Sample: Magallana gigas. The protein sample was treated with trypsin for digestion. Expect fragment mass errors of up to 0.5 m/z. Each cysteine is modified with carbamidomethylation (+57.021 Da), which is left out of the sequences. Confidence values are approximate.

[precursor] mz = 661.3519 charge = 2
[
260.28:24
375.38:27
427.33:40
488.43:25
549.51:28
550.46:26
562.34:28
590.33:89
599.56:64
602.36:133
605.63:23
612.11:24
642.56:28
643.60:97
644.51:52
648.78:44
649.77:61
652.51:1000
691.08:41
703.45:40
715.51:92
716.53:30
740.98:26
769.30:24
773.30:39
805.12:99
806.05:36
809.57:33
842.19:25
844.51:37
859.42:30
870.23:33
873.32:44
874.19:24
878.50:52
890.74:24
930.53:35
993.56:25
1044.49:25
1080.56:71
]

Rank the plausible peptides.
QLSDYINLDIK [99%]

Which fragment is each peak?
260.28 = y2 +IK, 375.38 = y3 +D, 602.36 = y5 +NL, 715.51 = y6 +I, 878.50 = y7 +Y, 993.56 = y8 +D, 1080.56 = y9 +S, 427.33 = b4-NH3, 590.33 = b5-NH3, 703.45 = b6-NH3, 930.53 = b8-NH3, 1044.49 = b9-H2O, 652.51 = parent-H2O^2, 716.53 = y6 isotope